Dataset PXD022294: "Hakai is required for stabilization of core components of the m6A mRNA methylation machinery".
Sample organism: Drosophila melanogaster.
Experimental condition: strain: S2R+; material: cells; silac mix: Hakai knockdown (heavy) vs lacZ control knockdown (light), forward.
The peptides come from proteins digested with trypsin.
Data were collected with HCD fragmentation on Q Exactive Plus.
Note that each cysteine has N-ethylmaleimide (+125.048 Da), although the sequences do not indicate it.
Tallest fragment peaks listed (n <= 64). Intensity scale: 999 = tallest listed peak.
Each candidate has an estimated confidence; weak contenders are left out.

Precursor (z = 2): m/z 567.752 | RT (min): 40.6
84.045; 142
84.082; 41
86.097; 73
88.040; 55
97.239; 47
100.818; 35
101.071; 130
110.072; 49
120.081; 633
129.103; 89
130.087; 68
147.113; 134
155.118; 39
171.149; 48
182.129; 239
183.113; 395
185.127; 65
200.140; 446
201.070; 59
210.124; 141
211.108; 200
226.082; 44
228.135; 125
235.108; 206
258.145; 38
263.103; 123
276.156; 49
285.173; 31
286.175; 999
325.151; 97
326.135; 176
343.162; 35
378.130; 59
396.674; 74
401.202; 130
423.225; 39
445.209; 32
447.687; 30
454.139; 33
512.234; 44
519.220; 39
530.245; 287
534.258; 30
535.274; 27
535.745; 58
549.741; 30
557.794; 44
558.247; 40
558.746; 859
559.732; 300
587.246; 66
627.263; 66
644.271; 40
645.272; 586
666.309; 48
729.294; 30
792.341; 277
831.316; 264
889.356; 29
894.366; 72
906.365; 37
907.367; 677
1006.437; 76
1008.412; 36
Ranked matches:
- QVDFDEDTR(+10.01) | 99%
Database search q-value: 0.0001
Neutral mass: 1133.489 Da
Stretches of unproven order: none
Fragment matches:
m/z 286.175: y2
m/z 558.746: precursor-H2O^2
m/z 907.367: y7
m/z 120.081: imm(F)
m/z 645.272: y5
m/z 200.140: a2
m/z 530.245: y4
m/z 792.341: y6
m/z 831.316: b7-H2O
m/z 235.108: DF-CO internal
m/z 211.108: b2-NH3
m/z 326.135: b3-NH3
m/z 84.045: imm(E-H2O)
m/z 210.124: b2-H2O
m/z 401.202: y3
m/z 101.071: a1
m/z 228.135: b2
m/z 263.103: DF internal
m/z 325.151: b3-H2O
m/z 1006.437: y8
m/z 396.674: y6^2
m/z 627.263: y5-H2O
m/z 587.246: b5-H2O
m/z 185.127: y1
m/z 378.130: DFD internal
m/z 88.040: imm(D)
m/z 512.234: y4-H2O
m/z 343.162: b3
m/z 889.356: y7-H2O